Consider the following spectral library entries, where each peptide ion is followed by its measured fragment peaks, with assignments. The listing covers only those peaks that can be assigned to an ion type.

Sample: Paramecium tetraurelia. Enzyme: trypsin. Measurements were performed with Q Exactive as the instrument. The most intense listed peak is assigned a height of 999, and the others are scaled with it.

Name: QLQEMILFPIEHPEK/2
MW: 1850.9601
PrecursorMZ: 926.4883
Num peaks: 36
101.072 286 a1
110.072 71 immonium H
120.082 52 immonium F
147.114 76 y1
214.156 230 a2
224.139 77 b2-H2O
225.119 163 b2-NH3
235.121 49 internal HP
242.150 267 b2
258.109 305 internal QE
267.110 63 internal EH
340.187 56 internal PIE
352.200 81 b3-H2O
353.183 342 b3-NH3
370.207 129 b3
373.209 342 y3
389.149 184 internal QEM
477.246 222 internal PIEH
482.224 535 b4-NH3
492.257 131 y4-H2O
499.251 63 b4
502.234 154 internal LQEM
510.266 179 y4
612.279 68 b5-H2O
613.266 206 b5-NH3
630.291 49 b5
639.311 78 y5
725.358 115 b6-H2O
838.445 105 b7-H2O
849.447 999 y7
985.521 51 b8-H2O
996.516 675 y8
1109.597 637 y9
1222.670 400 y10
1353.712 58 y11
1482.752 52 y12
Assignment confidence: almost certain, 99%

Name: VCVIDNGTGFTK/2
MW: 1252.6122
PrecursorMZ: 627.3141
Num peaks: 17
120.082 179 immonium F
129.103 999 y1-H2O
147.114 271 y1
203.085 481 b2
248.162 75 y2
302.154 334 b3
328.184 33 internal VID
395.228 45 y3
452.251 121 y4
476.737 43 y9²⁺
593.299 160 y6-NH3
610.317 212 y6
724.359 273 y7
822.360 79 y8-NH3
839.390 873 y8
952.474 618 y9
1051.538 201 y10
Assignment confidence: almost certain, 99%

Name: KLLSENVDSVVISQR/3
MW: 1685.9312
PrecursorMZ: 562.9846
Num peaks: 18
175.117 218 y1
303.177 30 y2
355.271 50 b3
373.186 55 y3-NH3
390.209 444 y3
493.764 31 b9²⁺
503.294 785 y4
602.362 999 y5
685.384 147 b6
701.430 111 y6
784.453 120 b7
788.458 173 y7
899.479 53 b8
903.490 108 y8
968.509 272 b9-H2O
986.505 169 b9
1067.565 56 b10-H2O
1085.574 149 b10
Assignment confidence: almost certain, 99%